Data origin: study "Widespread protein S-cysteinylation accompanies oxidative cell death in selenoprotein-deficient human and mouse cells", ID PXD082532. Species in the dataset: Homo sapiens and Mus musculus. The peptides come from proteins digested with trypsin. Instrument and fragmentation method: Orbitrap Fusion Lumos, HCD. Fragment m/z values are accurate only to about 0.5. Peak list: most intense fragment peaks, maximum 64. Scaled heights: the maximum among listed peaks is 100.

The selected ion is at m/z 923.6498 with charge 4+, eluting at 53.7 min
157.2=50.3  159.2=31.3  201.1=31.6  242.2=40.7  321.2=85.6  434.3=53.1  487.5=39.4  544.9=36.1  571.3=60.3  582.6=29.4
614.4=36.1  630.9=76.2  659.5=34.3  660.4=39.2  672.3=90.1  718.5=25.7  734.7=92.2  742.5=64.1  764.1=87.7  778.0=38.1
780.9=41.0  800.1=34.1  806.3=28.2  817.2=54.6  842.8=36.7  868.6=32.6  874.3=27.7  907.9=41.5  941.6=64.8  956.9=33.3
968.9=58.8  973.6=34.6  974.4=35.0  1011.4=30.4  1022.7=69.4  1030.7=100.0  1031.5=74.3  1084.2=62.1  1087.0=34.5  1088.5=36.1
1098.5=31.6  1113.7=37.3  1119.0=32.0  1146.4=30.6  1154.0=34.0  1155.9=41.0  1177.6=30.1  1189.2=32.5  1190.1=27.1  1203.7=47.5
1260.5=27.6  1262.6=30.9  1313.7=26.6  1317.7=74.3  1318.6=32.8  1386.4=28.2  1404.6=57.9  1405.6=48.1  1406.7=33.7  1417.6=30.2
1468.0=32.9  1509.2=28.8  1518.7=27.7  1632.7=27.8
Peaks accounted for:
321.2	y3
434.3	y4
571.3	y5
672.3	y6
1088.5	y9
1203.7	y10
1260.5	y11
630.9	y11++
1317.7	y12
659.5	y12++
1404.6	y13
1632.7	y14
874.3	y15++
742.5	y19+++
242.2	b2
157.2	b3++
734.7	b13++
1030.7	b18++
1417.6	b25++
1087.0	b28+++
1386.4	y13-H2O
973.6	y8 or b17++
159.2	imm. W
1318.6	y12 isotope
1405.6	y13 isotope
Hits:
1) KIALESEGRPEEQM[+15.9949]ESDNC[+125.0477]SGGDDDWTHLSSK - almost certain, 99%
Modifications: oxidation on M14 and N-ethylmaleimide on C19 | Calculated mass: 3690.5686 Da | Error: +0.4 ppm | Explained intensity: 46% | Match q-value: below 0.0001 | Species: Homo sapiens | Order not shown by the fragments: K1-I2, L4-Q13, M14-D17, S30-K32